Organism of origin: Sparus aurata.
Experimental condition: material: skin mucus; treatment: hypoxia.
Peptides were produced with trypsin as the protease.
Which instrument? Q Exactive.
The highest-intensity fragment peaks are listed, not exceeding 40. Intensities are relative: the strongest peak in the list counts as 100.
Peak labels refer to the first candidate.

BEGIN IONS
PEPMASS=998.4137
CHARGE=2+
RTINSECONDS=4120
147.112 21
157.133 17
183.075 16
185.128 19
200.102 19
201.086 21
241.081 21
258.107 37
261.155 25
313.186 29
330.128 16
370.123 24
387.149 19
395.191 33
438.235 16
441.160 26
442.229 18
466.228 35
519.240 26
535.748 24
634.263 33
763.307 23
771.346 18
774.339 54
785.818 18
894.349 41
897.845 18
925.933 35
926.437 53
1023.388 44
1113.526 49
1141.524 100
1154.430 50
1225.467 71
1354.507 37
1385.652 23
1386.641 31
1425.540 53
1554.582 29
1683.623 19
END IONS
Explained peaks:
1225.467,y(10)
1425.540,y(12)
1154.430,y(9)
1023.388,y(8)
894.349,y(7)
258.107,internal QE
1354.507,y(11)
634.263,y(5)
313.186,b(3)
1554.582,y(13)
519.240,y(4)
261.155,y(2)
763.307,y(6)
201.086,internal EA
147.112,y(1)
1683.623,y(14)
185.128,b(2)
200.102,internal AQ
387.149,internal QEE
771.346,b(7)
442.229,b(4)
157.133,a(2)
183.075,internal EA-H2O
330.128,internal EEA
Possible peptides:
1. LAQEEAEAMEMEDEENK (confidence 99%)
Modified residues: none; Formula: C79H126N20O36S2; Calculated mass: 1994.8085 Da; Precursor mass error: +2.2 ppm; Matched intensity: 56%; Bond coverage: 14 of 16; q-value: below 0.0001; From protein: Transcription elongation regulator 1 (TCERG1, A0A671VSI0); Position in protein: 419-435; Protein's organism: Sparus aurata; Neutral mass: 1994.813 Da